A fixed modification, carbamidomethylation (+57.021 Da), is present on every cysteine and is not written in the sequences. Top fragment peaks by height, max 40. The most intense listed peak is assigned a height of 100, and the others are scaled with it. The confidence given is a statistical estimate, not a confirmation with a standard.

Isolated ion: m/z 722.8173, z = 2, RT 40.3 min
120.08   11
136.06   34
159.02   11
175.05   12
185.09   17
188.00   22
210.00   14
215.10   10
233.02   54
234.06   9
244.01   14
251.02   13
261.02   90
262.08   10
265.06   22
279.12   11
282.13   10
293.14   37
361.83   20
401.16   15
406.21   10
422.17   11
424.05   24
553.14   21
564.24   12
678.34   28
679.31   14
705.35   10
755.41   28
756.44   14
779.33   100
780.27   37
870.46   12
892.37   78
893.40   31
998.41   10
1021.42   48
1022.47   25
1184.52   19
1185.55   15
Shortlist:
1. MEYEITNYSER(+10) (confidence 0.99)
Calculated mass: 1443.6216 Da | Organism: Saccharomyces cerevisiae | Stretches of unproven order: M1-E2, S9-E10
Fragment ions: 136.06 immonium Y, 185.09 y1, 233.02 a2, 244.01 b2-NH3, 261.02 b2, 401.16 y3, 406.21 b3-H2O, 424.05 b3, 553.14 b4, 564.24 y4, 678.34 y5, 679.31 y5 13C, 779.33 y6, 780.27 y6 13C, 892.37 y7, 893.40 y7 13C, 1021.42 y8, 1022.47 y8 13C, 1184.52 y9, 1185.55 y9 13C

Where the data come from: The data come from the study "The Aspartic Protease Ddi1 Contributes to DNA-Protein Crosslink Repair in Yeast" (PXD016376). Taxonomy: Saccharomyces cerevisiae. Sample conditions: material: chromatin fraction. Enzyme used for proteolysis: trypsin. Precursors were fragmented using HCD; instrument: Orbitrap Fusion. Expect fragment mass errors of up to 0.5 m/z.